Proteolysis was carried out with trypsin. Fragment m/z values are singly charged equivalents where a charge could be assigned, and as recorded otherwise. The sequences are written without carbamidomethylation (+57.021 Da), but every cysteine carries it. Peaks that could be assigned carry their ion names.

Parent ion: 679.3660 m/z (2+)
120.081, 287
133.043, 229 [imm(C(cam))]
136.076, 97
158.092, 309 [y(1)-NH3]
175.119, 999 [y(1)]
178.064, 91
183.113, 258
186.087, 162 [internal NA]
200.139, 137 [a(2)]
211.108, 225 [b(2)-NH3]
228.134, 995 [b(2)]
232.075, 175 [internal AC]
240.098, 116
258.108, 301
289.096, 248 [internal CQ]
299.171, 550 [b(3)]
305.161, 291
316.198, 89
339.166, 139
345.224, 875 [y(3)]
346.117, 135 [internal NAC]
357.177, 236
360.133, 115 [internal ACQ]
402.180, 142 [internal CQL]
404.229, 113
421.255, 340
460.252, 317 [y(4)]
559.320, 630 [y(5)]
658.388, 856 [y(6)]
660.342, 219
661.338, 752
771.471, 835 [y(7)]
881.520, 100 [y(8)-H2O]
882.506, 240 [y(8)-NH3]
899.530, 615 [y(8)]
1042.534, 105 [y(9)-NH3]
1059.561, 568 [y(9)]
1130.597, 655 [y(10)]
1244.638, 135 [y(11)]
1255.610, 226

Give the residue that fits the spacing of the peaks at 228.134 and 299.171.
It works out to 71.037, which fits alanine (A) (residue mass 71.037).

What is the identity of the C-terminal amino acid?
R (arginine).

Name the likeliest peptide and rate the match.
- INACQLVVDAVR [0.99]